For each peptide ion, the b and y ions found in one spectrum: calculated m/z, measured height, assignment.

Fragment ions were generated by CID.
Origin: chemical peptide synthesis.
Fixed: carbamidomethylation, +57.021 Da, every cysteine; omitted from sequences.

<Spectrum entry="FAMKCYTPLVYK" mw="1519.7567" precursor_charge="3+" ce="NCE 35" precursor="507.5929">
<mz_array>619.381 451.699 651.833 310.176 687.351 606.301 902.390 219.113 401.175 801.342 360.718 720.429 409.245 478.248 586.313 261.668 500.225 522.329 638.279 883.492 350.153 442.250 205.126 319.643 556.767</mz_array>
<intensity_array>100 81 58 45 18 14 14 9 9 9 8 8 7 7 7 5 5 5 5 5 4 4 3 3 3</intensity_array>
<label>"y5" "b7++" "y10++" "y2" "y11++" "b10++" "b7" "b2" "b6++" "b6" "y6++" "y6" "y3" "b4" "y9++" "y4++" "b8++" "y4" "b5" "y7" "b3" "y7++" "y3++" "b5++" "b9++"</label>
</Spectrum>

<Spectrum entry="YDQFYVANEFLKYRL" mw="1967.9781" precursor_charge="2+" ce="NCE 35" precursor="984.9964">
<mz_array>845.951 1153.636 1252.705 1082.599 1415.768 839.514 841.398 579.361 451.266 692.445 919.449 781.922 968.556 903.465 708.388 717.288 816.356 554.225 407.156 1130.479 1562.837 1681.790 887.393 1390.631 288.203 1001.436 1277.547 577.322 626.856 759.867 1518.726 279.098</mz_array>
<intensity_array>100 100 60 42 37 36 34 29 21 18 18 17 15 13 12 12 11 10 9 8 8 8 7 6 4 4 4 3 3 3 3 1</intensity_array>
<label>"y13++" "y9" "y10" "y8" "y11" "y6" "b13++" "y4" "y3" "y5" "b14++" "y12++" "y7" "y14++" "y11++" "b5" "b6" "b4" "b3" "b9" "y12" "b13" "b7" "b11" "y2" "b8" "b10" "y9++" "y10++" "b12++" "b12" "b2"</label>
</Spectrum>

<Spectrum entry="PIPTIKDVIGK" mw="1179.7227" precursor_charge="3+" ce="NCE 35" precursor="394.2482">
<mz_array>485.800 211.144 531.314 542.342 317.218 416.287</mz_array>
<intensity_array>100 11 4 4 1 1</intensity_array>
<label>"y9++" "b2" "y5" "y10++" "y3" "y4"</label>
</Spectrum>

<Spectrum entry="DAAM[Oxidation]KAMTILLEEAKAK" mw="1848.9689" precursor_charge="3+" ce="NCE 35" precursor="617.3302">
<mz_array>788.451 675.367 546.325 949.448 901.535 723.423 832.460 852.439 659.376 451.271 531.770 588.312 836.364 417.282 1062.532 394.729 475.228 558.337 604.276 796.941 735.316 418.686 717.354 507.813 752.873 187.071 218.150 258.108 346.245 405.144 533.239 652.833 816.920 1014.619 623.857</mz_array>
<intensity_array>100 92 42 42 36 33 31 28 25 22 22 22 22 19 19 17 17 17 17 17 14 11 11 8 8 6 6 6 6 6 6 6 6 6 3</intensity_array>
<label>"y7" "y6" "y5" "b9" "y8" "y13++" "y15++" "b16++" "y12++" "y8++" "b10++" "b11++" "b8" "y4" "b10" "y7++" "b9++" "y10++" "b6" "y14++" "b7" "b8++" "b13++" "y9++" "b14++" "b2" "y2" "b3" "y3" "b4" "b5" "b12++" "b15++" "y9" "y11++"</label>
</Spectrum>

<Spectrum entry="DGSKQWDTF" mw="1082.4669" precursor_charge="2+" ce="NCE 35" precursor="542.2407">
<mz_array>459.701 918.395 817.348 516.241 702.321 267.134 484.727 166.086 382.161 456.217 568.240 696.299 824.394 260.088 388.183 911.426 968.447 173.056 409.177 412.701</mz_array>
<intensity_array>100 81 67 58 46 40 29 21 15 12 10 10 10 6 6 6 6 4 4 4</intensity_array>
<label>"b8++" "b8" "b7" "b5" "b6" "y2" "y8++" "y1" "y3" "y7++" "y4" "y5" "y6" "b3" "b4" "y7" "y8" "b2" "b7++" "y6++"</label>
</Spectrum>

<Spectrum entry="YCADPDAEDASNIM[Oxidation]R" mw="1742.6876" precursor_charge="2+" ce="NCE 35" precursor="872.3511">
<mz_array>1234.537 510.165 822.377 1420.601 1349.564 951.420 324.101 707.350 636.313 922.325 793.282 1022.457 722.245 1037.352 511.732 549.281 1108.389 395.138 617.772 790.819 1137.484 322.154 1195.421 1309.464 1422.548 435.238 675.286 1569.583 607.218 710.804</mz_array>
<intensity_array>100 34 22 21 18 17 16 15 12 11 10 10 9 9 6 6 6 5 5 4 4 3 3 3 3 2 2 2 1 1</intensity_array>
<label>"y11" "b4" "y7" "y13" "y12" "y8" "b2" "y6" "y5" "b8" "b7" "y9" "b6" "b9" "y9++" "y4" "b10" "b3" "y11++" "y14++" "y10" "y2" "b11" "b12" "b13" "y3" "y12++" "b14" "b5" "y13++"</label>
</Spectrum>

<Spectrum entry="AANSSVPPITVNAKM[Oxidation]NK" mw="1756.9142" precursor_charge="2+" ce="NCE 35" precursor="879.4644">
<mz_array>1228.672 614.840 921.482 1131.619 530.257 721.366 1327.740 664.374 751.406 820.435 837.446 607.323 808.427</mz_array>
<intensity_array>100 13 5 4 3 3 3 2 2 2 2 1 1</intensity_array>
<label>"y11" "y11++" "y8" "y10" "b6" "y6" "y12" "y12++" "y14++" "y7" "b9" "y5" "y15++"</label>
</Spectrum>

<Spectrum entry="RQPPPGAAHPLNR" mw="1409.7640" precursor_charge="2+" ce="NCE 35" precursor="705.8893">
<mz_array>1126.612 912.480 1029.559 285.167 499.299 627.839 775.421 636.358 1236.660 563.809 382.220 561.812 633.347 932.506 1122.617 1254.670 289.162 354.201 456.744 835.453 352.696 402.246 466.757 418.230 479.272 505.270 515.283 576.325 778.432</mz_array>
<intensity_array>100 66 42 31 26 23 20 18 18 15 14 12 12 11 11 11 6 6 6 6 5 5 5 3 3 3 3 3 3</intensity_array>
<label>"y11" "b9" "y10" "b2" "y4" "y12++" "b8" "y5" "b12" "y11++" "b3" "b11++" "b6" "y9" "b11" "y12" "y2" "y6++" "b9++" "y8" "b7++" "y3" "y9++" "y8++" "b4" "b10++" "y10++" "b5" "y7"</label>
</Spectrum>

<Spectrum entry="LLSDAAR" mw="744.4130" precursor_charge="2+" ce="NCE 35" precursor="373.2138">
<mz_array>519.252 227.175 432.220 632.336 317.193 314.207 260.130</mz_array>
<intensity_array>100 39 4 4 3 2 1</intensity_array>
<label>"y5" "b2" "y4" "y6" "y3" "b3" "y5++"</label>
</Spectrum>